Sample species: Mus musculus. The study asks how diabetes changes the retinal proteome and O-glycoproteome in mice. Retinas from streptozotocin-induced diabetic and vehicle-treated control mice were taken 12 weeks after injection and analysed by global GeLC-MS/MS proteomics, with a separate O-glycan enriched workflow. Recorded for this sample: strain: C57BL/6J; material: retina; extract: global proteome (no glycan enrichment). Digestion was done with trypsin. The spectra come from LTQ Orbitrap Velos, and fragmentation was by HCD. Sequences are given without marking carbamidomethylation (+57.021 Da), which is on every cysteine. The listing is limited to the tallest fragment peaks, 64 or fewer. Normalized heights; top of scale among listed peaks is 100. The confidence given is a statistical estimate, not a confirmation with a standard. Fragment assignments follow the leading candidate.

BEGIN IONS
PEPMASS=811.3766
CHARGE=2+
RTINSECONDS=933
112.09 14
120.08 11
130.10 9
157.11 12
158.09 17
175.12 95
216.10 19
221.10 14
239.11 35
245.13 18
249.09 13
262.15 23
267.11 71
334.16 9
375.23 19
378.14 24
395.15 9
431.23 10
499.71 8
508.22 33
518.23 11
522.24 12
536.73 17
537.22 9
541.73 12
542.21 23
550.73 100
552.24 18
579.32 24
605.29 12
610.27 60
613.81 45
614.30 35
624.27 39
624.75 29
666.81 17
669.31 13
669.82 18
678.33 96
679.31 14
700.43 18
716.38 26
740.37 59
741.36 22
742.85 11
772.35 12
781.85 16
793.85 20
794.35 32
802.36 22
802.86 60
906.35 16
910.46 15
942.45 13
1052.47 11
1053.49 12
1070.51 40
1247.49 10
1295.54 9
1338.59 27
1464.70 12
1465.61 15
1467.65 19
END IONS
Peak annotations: 112.09 [immonium R-NH3], 120.08 [immonium F], 157.11 [y1-H2O], 158.09 [y1-NH3], 175.12 [y1], 239.11 [a2], 245.13 [y2-NH3], 249.09 [b2-H2O], 262.15 [y2], 267.11 [b2], 375.23 [y3], 378.14 [b3-H2O], 541.73 [b9-H2O++], 542.21 [b9-NH3++], 550.73 [b9++], 552.24 [b4], 579.32 [y5], 605.29 [y10-NH3++], 613.81 [y10++], 624.27 [b10++], 669.82 [y11-NH3++], 678.33 [y11++], 716.38 [y6], 742.85 [y12++], 802.36 [precursor-H2O++], 802.86 [precursor-NH3++], 942.45 [y8], 1052.47 [y9-H2O], 1053.49 [y9-NH3], 1070.51 [y9], 1467.65 [y12-NH3]
Leading candidate: HEERQD[-18.0106]EHGFISR
Chance of being right: 0.55
Could also be: HEERQDE[-18.0106]HGFISR (confidence 0.30)
Source protein: Alpha-crystallin B chain (Cryab, P23927)